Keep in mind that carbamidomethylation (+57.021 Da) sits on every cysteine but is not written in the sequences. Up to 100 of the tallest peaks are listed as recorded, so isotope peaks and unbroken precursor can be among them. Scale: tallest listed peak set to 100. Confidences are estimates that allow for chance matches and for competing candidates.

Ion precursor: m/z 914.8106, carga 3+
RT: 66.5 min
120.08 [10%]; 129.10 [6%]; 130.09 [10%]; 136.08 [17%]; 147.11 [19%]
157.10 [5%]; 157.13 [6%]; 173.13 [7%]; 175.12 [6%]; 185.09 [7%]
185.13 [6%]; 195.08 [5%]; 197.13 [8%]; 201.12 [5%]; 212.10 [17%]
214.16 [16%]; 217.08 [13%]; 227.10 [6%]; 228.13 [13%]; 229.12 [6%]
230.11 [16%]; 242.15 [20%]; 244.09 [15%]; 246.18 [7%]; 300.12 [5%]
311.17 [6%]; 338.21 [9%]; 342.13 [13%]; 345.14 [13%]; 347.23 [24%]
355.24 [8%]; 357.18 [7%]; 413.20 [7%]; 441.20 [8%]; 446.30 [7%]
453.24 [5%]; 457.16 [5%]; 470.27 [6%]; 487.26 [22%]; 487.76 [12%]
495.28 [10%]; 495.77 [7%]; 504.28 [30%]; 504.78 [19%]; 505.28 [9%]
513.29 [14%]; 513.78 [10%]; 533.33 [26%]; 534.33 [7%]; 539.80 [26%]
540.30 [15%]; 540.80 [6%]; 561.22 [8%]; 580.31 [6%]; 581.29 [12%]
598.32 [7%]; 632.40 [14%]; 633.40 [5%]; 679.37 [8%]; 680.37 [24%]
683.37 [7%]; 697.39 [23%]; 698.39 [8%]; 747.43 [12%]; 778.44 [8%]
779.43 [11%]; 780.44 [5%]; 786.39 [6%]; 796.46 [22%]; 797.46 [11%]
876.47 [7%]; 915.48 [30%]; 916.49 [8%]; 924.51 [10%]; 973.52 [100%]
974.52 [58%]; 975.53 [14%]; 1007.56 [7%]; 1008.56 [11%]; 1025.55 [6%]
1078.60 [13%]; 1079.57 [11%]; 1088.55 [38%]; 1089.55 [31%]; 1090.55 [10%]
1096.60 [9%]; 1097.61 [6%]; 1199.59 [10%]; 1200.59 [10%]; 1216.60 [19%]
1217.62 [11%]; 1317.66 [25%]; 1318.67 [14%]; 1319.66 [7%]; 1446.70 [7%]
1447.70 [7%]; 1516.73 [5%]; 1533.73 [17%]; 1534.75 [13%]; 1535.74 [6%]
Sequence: QLIDQVVQTALSETQDPEDVSVTVK
Chance of being right: 99%
Modifications: none | Formula: C117H196N30O45 | Calculated monoisotopic mass: 2741.3971 Da | Error: +4.7 ppm | Explained intensity: 74% | Cleavages seen: 23 of 24 | Precursor neutral mass: 2741.410 Da
Matched peaks: 147.11 [y1] | 246.18 [y2] | 347.23 [y3] | 446.30 [y4] | 533.33 [y5] | 632.40 [y6] | 747.43 [y7] | 876.47 [y8] | 973.52 [y9] | 487.26 [y9(2+)] | 1088.55 [y10] | 1216.60 [y11] | 1317.66 [y12] | 1446.70 [y13] | 1533.73 [y14] | 242.15 [b2] | 355.24 [b3] | 470.27 [b4] | 598.32 [b5] | 697.39 [b6] | 796.46 [b7] | 924.51 [b8] | 1025.55 [b9] | 1096.60 [b10] | 129.10 [y1-H2O] | 130.09 [y1-NH3] | 1199.59 [y11-NH3] | 338.21 [b3-NH3] | 453.24 [b4-NH3] | 580.31 [b5-H2O] | 581.29 [b5-NH3] | 679.37 [b6-H2O] | 680.37 [b6-NH3] | 778.44 [b7-H2O] | 779.43 [b7-NH3] | 1007.56 [b9-H2O] | 1078.60 [b10-H2O] | 1079.57 [b10-NH3] | 214.16 [a2] | 157.13 [int. AL-CO] | 173.13 [int. LS-CO] | 185.13 [int. AL] | 201.12 [int. LS] | 212.10 [int. QT-H2O] | 217.08 [int. SE] | 227.10 [int. PE] | 228.13 [int. QV] | 229.12 [int. ID] | 230.11 [int. QT] | 244.09 [int. DQ] | 342.13 [int. DPE] | 345.14 [int. TQD] | 357.18 [int. IDQ] | 441.20 [int. PEDV] | 457.16 [int. DPED] | 487.76 [y9(2+) isotope] | 534.33 [y5 isotope] | 633.40 [y6 isotope] | 698.39 [b6 isotope] | 780.44 [b7-NH3 isotope] | 797.46 [b7 isotope] | 974.52 [y9 isotope] | 975.53 [y9 2nd isotope] | 1089.55 [y10 isotope] | 1090.55 [y10 2nd isotope] | 1097.61 [b10 isotope] | 1200.59 [y11-NH3 isotope] | 1318.67 [y12 isotope] | 1447.70 [y13 isotope]

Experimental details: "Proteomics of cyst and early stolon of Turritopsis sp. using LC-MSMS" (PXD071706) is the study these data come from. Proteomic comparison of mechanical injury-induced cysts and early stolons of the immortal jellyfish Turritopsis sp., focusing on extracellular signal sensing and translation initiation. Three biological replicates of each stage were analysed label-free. Digestion was done with trypsin. MS instrument: LTQ Orbitrap | fragmentation: HCD.